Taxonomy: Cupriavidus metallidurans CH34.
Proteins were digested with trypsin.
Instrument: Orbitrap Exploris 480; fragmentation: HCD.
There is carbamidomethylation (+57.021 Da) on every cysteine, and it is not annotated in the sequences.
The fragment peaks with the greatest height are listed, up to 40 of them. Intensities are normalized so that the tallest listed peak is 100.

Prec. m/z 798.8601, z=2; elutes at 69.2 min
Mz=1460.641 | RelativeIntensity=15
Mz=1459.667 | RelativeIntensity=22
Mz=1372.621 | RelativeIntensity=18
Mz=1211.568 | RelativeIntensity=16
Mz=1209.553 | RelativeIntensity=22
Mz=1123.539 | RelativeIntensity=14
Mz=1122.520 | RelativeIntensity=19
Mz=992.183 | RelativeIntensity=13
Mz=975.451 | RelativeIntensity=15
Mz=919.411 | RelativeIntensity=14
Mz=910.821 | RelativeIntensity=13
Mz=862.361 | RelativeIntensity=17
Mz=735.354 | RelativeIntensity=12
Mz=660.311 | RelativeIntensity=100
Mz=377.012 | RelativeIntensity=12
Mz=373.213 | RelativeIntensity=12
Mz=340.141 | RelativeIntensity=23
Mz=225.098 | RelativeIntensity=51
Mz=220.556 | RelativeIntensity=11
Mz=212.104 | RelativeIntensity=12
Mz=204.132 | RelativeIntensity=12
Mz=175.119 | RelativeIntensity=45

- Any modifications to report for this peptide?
  None to report.

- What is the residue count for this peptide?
  14 residues in total.

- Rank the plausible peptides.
  HSYSFLSDPAMADR
Conf.: secure
Alternatives: n/a

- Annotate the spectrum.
  175.119 (y1) | 225.098 (b2) | 660.311 (y6) | 735.354 (b6) | 862.361 (y8) | 975.451 (y9) | 1122.520 (y10) | 1209.553 (y11) | 1372.621 (y12) | 1459.667 (y13)